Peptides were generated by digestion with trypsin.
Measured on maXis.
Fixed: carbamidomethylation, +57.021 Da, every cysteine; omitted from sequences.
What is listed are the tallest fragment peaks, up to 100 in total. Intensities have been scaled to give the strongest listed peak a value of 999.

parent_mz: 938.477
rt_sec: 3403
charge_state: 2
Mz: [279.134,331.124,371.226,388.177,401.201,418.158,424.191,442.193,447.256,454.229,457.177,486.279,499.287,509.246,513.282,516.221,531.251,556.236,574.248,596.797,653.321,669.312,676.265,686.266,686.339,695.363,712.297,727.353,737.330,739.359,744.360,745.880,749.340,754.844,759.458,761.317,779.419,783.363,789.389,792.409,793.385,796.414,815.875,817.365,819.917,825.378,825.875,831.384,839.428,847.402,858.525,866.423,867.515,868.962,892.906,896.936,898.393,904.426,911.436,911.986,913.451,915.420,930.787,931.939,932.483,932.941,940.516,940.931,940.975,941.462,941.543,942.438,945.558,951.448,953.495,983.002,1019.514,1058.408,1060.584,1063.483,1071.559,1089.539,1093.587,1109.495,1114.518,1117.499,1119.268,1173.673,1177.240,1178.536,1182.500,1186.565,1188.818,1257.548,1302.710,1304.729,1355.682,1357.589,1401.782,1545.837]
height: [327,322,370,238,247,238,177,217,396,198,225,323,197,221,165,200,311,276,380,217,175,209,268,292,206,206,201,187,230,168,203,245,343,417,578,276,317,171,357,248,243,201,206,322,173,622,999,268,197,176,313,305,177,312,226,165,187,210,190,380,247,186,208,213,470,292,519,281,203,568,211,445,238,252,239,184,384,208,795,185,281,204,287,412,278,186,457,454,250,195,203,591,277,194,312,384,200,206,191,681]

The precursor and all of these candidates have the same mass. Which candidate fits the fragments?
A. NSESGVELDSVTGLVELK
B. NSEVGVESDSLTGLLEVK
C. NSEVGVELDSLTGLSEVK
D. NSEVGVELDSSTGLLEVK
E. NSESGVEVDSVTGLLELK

Candidate A: NSESGVELDSVTGLVELK. b and y ions that find a matching peak: 12 for A, 4 for B, 2 for C, 4 for D and 7 for E.

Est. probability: 0.99
Marked peaks: 331.12 (b3), 371.23 (y3-H2O), 418.16 (b4), 556.24 (b6-H2O), 574.25 (b6), 686.27 (b7-NH3), 759.46 (y7), 858.53 (y8), 945.56 (y9), 1060.58 (y10), 1117.50 (b11), 1173.67 (y11), 1257.55 (b13-H2O), 1302.71 (y12), 1401.78 (y13), 1545.84 (y15)